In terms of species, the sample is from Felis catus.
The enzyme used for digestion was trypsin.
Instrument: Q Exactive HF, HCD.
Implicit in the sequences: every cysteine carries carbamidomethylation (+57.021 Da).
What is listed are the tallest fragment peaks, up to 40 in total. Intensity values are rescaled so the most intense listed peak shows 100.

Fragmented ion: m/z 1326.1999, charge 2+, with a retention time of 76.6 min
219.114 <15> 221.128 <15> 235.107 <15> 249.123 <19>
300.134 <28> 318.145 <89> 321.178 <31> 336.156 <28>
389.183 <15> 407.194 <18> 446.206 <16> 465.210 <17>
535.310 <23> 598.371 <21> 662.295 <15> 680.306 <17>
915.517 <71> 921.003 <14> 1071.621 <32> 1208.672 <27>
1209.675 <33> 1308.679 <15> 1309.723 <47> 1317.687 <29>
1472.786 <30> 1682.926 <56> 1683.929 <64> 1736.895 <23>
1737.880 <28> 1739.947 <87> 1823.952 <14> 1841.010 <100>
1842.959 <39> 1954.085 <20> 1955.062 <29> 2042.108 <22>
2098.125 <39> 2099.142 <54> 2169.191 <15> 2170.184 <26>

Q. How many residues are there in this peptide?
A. The peptide has 25 residues.

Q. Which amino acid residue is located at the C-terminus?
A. Lysine [K].

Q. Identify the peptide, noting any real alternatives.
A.
#1 FSTFAGSITGPLYTHRPPSVTISSK, 0.99

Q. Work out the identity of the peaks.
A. 219.114 internal FA; 221.128 internal TF-CO; 235.107 b2; 249.123 internal TF; 318.145 b3-H2O; 321.178 y3; 336.156 b3; 407.194 internal STFA; 465.210 b4-H2O; 535.310 y5; 680.306 b7-H2O; 915.517 y9; 921.003 y17++; 1071.621 y10; 1208.672 y11; 1209.675 y11 13C; 1309.723 y12; 1317.687 precursor-NH3++; 1472.786 y13; 1682.926 y15; 1683.929 y15 13C; 1736.895 b16; 1739.947 y16; 1823.952 y17-NH3; 1841.010 y17; 1954.085 y18; 2098.125 y20; 2099.142 y20 13C; 2169.191 y21; 2170.184 y21 13C

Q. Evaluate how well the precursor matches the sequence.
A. Referenced to the computed m/z of 1326.1950, the error is +3.7 ppm.

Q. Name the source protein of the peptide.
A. Neurofilament medium polypeptide (NEFM, A0ABI7YX24), residues 412 to 436.

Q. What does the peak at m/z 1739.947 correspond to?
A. The ion observed at m/z 1739.947 is y16. It represents the last 16 residues (GPLYTHRPPSVTISSK), charge 1+.